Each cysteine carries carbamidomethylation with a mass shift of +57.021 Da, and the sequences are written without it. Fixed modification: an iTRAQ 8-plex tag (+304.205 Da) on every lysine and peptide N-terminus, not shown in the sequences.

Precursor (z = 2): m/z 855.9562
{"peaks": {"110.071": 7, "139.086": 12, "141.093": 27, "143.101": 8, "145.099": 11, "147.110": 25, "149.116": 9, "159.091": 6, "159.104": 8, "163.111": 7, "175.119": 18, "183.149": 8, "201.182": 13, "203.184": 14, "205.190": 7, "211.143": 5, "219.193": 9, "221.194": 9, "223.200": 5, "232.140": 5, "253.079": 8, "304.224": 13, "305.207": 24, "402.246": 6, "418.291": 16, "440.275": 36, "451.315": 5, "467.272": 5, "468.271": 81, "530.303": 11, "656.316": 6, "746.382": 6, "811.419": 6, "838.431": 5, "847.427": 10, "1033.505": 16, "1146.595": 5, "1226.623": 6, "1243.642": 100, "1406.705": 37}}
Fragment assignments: 159.091 [imm(W)] | 175.119 [y1] | 183.149 [internal PI-CO] | 211.143 [internal PI] | 232.140 [y2] | 402.246 [y4] | 468.271 [b1] | 530.303 [y5] | 746.382 [y7] | 847.427 [y8] | 1033.505 [y9] | 1146.595 [y10] | 1226.623 [y11-NH3] | 1243.642 [y11]
Candidates:
- YPIWTSEQGIGR, 99%
PTMs: only the fixed ones; Elemental formula: C71[13C]7H119N20[15N]O22; Calculated monoisotopic mass: 1709.9044 Da; Bond coverage: 9 of 11; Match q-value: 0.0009; From protein: Glycoside hydrolase family 31 TIM barrel domain-containing protein (C7M84_007924, A0A3R7M6W2); Precursor neutral mass: 1709.898 Da; Peptide ends: one end was not made by the enzyme

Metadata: Sample from Penaeus vannamei. Conditions of this sample: material: hepatopancreas; treatment: white spot syndrome virus infection; time: 12 h post infection. Peptides were generated by digestion with trypsin. Instrument = Q Exactive HF.